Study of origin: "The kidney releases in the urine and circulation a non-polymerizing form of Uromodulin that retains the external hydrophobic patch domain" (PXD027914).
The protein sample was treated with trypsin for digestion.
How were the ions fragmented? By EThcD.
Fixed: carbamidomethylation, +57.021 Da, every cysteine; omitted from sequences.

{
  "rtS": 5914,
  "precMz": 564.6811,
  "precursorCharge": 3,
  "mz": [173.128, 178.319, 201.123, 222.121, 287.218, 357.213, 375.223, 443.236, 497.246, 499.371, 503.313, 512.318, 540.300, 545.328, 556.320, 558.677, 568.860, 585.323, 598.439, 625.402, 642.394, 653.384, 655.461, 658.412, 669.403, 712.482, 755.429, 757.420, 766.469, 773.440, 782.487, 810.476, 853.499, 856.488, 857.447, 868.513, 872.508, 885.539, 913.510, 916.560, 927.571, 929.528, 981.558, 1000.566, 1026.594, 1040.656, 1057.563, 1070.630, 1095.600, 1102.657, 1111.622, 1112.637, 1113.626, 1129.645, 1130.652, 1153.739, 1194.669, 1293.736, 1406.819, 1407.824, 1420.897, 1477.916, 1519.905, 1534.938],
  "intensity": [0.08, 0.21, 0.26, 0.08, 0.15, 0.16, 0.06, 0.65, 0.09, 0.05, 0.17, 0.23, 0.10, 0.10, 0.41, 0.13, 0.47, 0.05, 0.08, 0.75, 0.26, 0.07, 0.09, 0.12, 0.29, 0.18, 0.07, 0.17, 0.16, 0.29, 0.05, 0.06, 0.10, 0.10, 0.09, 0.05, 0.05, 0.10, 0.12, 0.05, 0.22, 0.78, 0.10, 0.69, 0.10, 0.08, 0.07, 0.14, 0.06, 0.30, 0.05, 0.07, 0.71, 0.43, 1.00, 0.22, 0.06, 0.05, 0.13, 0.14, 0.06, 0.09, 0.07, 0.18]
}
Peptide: RLLVVGGAGSLLLPGGGR [very high, 99%]
Precursor error: +0.5 ppm
Intensity explained: 45%
Backbone bonds with an ion: 15 of 17
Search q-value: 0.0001
Residues whose order the peaks leave open: A8-G9, P14-G15
Labelled peaks: y5^2 = 222.121; c2 = 287.218; y5 = 443.236; c4 = 499.371; b11-H2O^2 = 503.313; b11^2 = 512.318; z6 = 540.300; y6 = 556.320; prec-H2O^3 = 558.677; b12^2 = 568.860; c5 = 598.439; b13^2 = 625.402; z7 = 653.384; c6 = 655.461; y7 = 669.403; c7 = 712.482; z8 = 766.469; y8 = 782.487; z9 = 853.499; c10 = 927.571; z11 = 981.558; c11 = 1040.656; z13 = 1095.600; y13 = 1111.622; c12 = 1153.739; z14 = 1194.669; z15 = 1293.736; z16 = 1406.819; z16+H = 1407.824; c15 = 1420.897; c16 = 1477.916; z17 = 1519.905; c17 = 1534.938
Another precursor seems to contribute: SLGVDLGIIDK/2 at m/z 565.33, with b2 = 201.123; b4 = 357.213; y3 = 375.223; y5 = 545.328; b6 = 585.323; y6 = 658.412; b8 = 755.429; y7 = 773.440; b9 = 868.513; y8 = 872.508; y9 = 929.528